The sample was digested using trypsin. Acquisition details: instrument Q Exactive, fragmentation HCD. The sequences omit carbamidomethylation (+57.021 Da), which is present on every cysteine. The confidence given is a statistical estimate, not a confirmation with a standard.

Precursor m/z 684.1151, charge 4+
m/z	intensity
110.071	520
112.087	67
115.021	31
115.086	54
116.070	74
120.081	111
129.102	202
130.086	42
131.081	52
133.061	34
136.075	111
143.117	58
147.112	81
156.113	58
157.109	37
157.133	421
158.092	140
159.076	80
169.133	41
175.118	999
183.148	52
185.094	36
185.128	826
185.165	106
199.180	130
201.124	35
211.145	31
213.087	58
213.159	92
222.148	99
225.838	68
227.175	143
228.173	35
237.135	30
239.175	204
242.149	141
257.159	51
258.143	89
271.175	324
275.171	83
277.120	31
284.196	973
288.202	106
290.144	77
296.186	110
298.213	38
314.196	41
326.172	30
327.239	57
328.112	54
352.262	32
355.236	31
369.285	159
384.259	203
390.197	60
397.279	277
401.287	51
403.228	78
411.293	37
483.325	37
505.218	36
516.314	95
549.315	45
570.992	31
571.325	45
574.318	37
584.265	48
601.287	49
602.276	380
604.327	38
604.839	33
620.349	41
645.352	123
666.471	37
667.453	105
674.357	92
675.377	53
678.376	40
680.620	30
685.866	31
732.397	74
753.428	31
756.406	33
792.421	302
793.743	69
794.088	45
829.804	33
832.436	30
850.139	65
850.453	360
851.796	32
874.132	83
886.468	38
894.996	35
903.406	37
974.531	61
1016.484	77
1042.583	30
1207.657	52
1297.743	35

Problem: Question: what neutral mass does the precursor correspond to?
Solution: Multiplying (m/z − 1.00728) by 4 gives a neutral mass of 2732.431 Da.

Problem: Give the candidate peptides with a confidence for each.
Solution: LAGLLQHPDPIVINHVISVDPN(+0.98)DQK, firm

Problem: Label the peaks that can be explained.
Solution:
147.112 y1
275.171 y2
390.197 y3
505.218 y4
602.276 y5
903.406 y8
1016.484 y9
793.743 y21^3
850.453 y23^3
874.132 y24^3
185.128 b2
242.149 b3
355.236 b4
1042.583 b10
129.102 y1-H2O
130.086 y1-NH3
257.159 y2-H2O
258.143 y2-NH3
584.265 y5-H2O
886.468 y16-NH3^2
157.133 a2
327.239 a4
284.196 GLL internal
326.172 DPI internal
328.112 DPN(+0.98) internal
110.071 imm. H

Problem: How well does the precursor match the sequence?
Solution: The error is -6.7 ppm relative to the theoretical m/z of 684.1197.

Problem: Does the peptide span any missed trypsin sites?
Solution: No.

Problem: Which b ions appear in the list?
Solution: b2, b3, b4 and b10.

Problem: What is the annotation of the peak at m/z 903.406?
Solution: The peak at m/z 903.406 is y8: the last 8 residues (SVDPNDQK), charge 1+.